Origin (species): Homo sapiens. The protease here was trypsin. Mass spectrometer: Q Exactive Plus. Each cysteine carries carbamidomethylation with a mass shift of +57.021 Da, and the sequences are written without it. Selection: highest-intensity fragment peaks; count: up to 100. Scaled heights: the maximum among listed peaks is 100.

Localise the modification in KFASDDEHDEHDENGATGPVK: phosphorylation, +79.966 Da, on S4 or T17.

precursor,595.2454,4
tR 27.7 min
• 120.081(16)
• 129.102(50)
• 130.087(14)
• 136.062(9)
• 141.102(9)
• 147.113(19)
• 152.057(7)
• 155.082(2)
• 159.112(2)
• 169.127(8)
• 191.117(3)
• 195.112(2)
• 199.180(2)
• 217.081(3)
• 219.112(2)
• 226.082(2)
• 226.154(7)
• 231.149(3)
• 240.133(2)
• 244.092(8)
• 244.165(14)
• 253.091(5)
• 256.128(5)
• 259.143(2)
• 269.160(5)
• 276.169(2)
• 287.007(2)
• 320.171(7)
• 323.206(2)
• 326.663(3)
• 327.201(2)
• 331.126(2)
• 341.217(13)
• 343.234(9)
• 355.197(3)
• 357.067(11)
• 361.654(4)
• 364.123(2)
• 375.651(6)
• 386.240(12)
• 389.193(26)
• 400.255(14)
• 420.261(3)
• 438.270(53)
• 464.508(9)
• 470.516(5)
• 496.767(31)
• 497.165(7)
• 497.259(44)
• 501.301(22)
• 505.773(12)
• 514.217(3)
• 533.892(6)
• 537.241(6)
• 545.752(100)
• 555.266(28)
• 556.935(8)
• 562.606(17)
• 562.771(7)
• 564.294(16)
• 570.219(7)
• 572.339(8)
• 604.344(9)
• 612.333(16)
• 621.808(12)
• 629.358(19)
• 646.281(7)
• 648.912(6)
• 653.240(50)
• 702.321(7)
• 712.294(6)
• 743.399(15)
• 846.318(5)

y5 at 501.301, y7 at 629.358 and y8 at 743.399 can be matched with the modification on S4, but not with it on T17. Result: site S4, KFAS(ph)DDEHDEHDENGATGPVK.

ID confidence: 0.98
What each peak is: 147.113 y1; 343.234 y3; 400.255 y4; 501.301 y5; 572.339 y6; 629.358 y7; 743.399 y8; 562.771 y11++; 276.169 b2; 464.508 b11+++; 129.102 y1-H2O; 130.087 y1-NH3; 612.333 y7-NH3; 259.143 b2-NH3; 646.281 b6-H3PO4; 364.123 b6-NH3++; 497.165 b8-NH3++; 514.217 b9-H3PO4++; 256.128 internal TGP; 355.197 internal TGPV; 120.081 imm F